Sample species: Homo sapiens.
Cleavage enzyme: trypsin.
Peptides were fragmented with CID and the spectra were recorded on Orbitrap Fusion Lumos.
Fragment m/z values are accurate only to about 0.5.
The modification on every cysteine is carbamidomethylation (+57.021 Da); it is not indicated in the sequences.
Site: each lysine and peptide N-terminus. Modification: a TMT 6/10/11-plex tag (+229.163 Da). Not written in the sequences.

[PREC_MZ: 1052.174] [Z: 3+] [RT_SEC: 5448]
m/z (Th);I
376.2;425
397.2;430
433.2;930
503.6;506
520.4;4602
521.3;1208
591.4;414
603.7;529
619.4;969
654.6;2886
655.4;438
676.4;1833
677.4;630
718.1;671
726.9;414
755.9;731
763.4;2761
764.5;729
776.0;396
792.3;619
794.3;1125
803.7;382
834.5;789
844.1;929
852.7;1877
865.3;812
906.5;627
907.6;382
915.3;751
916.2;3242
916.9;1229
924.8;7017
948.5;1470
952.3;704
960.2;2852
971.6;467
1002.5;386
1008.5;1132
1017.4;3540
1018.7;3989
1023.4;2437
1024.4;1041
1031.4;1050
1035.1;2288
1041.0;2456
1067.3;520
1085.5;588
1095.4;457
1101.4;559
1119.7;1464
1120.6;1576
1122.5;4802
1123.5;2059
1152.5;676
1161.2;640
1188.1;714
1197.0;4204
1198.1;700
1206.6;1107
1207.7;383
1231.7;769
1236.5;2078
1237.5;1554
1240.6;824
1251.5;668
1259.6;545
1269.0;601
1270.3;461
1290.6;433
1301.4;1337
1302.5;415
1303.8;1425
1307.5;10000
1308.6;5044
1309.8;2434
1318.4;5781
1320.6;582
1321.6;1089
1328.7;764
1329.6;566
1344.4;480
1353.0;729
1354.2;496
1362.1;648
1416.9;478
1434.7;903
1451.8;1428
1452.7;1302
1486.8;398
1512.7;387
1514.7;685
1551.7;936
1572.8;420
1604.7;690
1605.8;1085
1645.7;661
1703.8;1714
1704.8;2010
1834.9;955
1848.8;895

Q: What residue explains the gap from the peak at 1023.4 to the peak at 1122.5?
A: That is a gap of 99.1, so it matches valine (V) (residue mass 99.1).

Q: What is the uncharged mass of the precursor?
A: That works out to 3153.500 Da: (m/z − 1.00728) × 3.

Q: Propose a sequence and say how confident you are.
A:
* SNCCNSAVNAPSLVMNSGNNASGVSGK (99%)

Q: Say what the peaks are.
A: 376.2 = y1, 433.2 = y2, 520.4 = y3, 619.4 = y4, 676.4 = y5, 763.4 = y6, 834.5 = y7, 948.5 = y8, 1119.7 = y10, 1206.6 = y11, 1320.6 = y12, 1451.8 = y13, 726.9 = y13²⁺, 776.0 = y14²⁺, 924.8 = y17²⁺, 960.2 = y18²⁺, 1017.4 = y19²⁺, 591.4 = b3, 865.3 = b5, 952.3 = b6, 1023.4 = b7, 1122.5 = b8, 1236.5 = b9, 1307.5 = b10, 1604.7 = b13, 1703.8 = b14, 852.7 = b14²⁺, 1834.9 = b15, 1018.7 = b17²⁺, 1161.2 = b20²⁺, 1197.0 = b21²⁺, 1318.4 = b24²⁺, 1434.7 = y13-NH3, 1290.6 = b10-NH3, 1259.6 = b23-H2O²⁺, 1008.5 = y19-NH3²⁺ or y19-H2O²⁺, 521.3 = y3+i, 677.4 = y5+i, 764.5 = y6+i, 1024.4 = b7+i, 1123.5 = b8+i, 1207.7 = y11+i, 1237.5 = b9+i, 1308.6 = b10+i, 1452.7 = y13+i, 1704.8 = b14+i